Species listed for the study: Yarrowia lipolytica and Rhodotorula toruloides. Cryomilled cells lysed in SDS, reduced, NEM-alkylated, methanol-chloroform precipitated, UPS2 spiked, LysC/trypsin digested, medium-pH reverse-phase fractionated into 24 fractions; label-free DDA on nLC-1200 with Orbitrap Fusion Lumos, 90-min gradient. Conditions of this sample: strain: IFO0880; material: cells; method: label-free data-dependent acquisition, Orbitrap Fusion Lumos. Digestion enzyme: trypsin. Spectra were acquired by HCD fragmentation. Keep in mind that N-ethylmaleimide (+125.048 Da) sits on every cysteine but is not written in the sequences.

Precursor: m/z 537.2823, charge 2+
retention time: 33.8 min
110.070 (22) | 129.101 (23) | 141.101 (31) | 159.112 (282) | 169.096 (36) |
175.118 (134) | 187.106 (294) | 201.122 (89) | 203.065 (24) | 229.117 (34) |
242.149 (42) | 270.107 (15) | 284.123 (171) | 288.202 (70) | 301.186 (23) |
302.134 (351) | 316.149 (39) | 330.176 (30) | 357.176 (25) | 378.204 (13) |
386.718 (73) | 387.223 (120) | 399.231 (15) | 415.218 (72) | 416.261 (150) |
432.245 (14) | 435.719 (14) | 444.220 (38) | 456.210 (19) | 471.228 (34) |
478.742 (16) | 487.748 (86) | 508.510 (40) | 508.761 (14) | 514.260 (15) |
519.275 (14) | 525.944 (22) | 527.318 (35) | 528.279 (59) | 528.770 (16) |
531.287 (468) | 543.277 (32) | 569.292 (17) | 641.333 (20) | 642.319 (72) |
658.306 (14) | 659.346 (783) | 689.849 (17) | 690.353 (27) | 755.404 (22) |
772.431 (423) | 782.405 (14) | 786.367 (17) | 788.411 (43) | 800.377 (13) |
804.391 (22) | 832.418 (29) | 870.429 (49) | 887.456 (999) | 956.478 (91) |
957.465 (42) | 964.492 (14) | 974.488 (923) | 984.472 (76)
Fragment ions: 175.118 is y_1, 288.202 is y_2, 416.261 is y_3, 531.287 is y_4, 659.346 is y_5, 330.176 is y_5^2+, 772.431 is y_6, 386.718 is y_6^2+, 887.456 is y_7, 974.488 is y_8, 487.748 is y_8^2+, 187.106 is b_2, 302.134 is b_3, 415.218 is b_4, 543.277 is b_5, 658.306 is b_6, 786.367 is b_7, 399.231 is y_3-NH3, 514.260 is y_4-NH3, 641.333 is y_5-H2O, 642.319 is y_5-NH3, 755.404 is y_6-NH3, 378.204 is y_6-NH3^2+, 870.429 is y_7-NH3, 435.719 is y_7-NH3^2+, 956.478 is y_8-H2O, 957.465 is y_8-NH3, 478.742 is y_8-H2O^2+, 169.096 is b_2-H2O, 284.123 is b_3-H2O, 159.112 is a_2, 387.223 is a_4, 528.279 is prec-H2O^2+, 528.770 is prec-NH3^2+, 201.122 is int(DL-CO), 203.065 is int(SD), 229.117 is int(DL), 242.149 is int(LQ), 316.149 is int(SDL), 357.176 is int(DLQ)
Assignment: VSDLQDQIR
Probability: 99%
Runners-up: none in contention
Modifications: none
Elemental formula: C44H76N14O17
Mass error: -1.2 ppm
Backbone bonds with an ion: 8 of 8
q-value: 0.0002
Measured neutral mass: 1072.550 Da